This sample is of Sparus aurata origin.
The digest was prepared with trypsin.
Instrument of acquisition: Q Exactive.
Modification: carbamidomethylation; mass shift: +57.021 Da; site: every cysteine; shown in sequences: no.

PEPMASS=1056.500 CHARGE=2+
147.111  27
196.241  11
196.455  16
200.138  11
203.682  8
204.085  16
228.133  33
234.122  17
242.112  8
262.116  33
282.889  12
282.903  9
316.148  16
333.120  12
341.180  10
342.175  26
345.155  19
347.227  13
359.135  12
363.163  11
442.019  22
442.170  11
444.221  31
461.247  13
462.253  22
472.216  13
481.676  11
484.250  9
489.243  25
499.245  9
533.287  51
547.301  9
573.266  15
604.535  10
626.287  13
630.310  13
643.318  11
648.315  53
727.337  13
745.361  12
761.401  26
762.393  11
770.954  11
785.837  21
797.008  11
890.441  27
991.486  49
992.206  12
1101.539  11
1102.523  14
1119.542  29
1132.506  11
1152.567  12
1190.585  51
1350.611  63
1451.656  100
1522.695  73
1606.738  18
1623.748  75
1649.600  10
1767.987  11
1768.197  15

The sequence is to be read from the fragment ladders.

Precursor m/z 1056.500 at 2+ works out to 2110.985 Da neutral mass.

y ions in order from the C-terminus, measured from water plus a proton (19.018):
y1 147.111: +128.093 = K
y3 347.227: +200.116 = a gap that may be L/I + S, or T + V (this step gives no order)
y4 462.253: +115.026 = D
y5 533.287: +71.034 = A
y6 648.315: +115.028 = D
y7 761.401: +113.086 = L/I
y8 890.441: +129.040 = E
y9 991.486: +101.045 = T
y10 1119.542: +128.056 = Q
y11 1190.585: +71.043 = A
y12 1350.611: +160.026 = C(+57.02)
y13 1451.656: +101.045 = T
y14 1522.695: +71.039 = A
y15 1623.748: +101.053 = T
Last y -> MH+ (whole peptide): 488.24 = a gap, left open

The b series goes from the N-terminus, and its starting value is a proton (1.007):
b(n) 228.133: +227.126 = a gap that may be A + R, or L/I + N, or Q + V (this step gives no order)
b(n) 342.175: +114.042 = N
b(n) 489.243: +147.068 = F

Combined: [227.126 Da]NFTATCAQTELDAD[200.116 Da]K. These steps give only the mass of each gap. Leu and Ile weigh the same, so both are written L.

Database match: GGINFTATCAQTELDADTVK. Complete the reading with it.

227.126: GGI, 227.127 by calculation
200.116: TV, 200.116 by calculation
Total: 2110.984 Da calculated, 2110.985 Da from the precursor.

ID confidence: 0.99
Identified fragments:
- y1+, 147.11
- y3+, 347.23
- y4+, 462.25
- y5+, 533.29
- y6+, 648.32
- y7+, 761.40
- y8+, 890.44
- y9+, 991.49
- y10+, 1119.54
- y11+, 1190.59
- y12+, 1350.61
- y13+, 1451.66
- y14+, 1522.70
- y15+, 1623.75
- b3+, 228.13
- b4+, 342.18
- b5+, 489.24
- y6-H2O+, 630.31
- y10-H2O+, 1101.54
- y10-NH3+, 1102.52
- b5-NH3+, 472.22
- b6-NH3+, 573.27
- b7-H2O+, 643.32
- a3+, 200.14
- a5+, 461.25
- internal-NF-CO, 234.12
- internal-NF, 262.12
- internal-DTV, 316.15
- internal-ATC, 333.12
- internal-NFT-H2O, 345.16
- internal-NFT, 363.16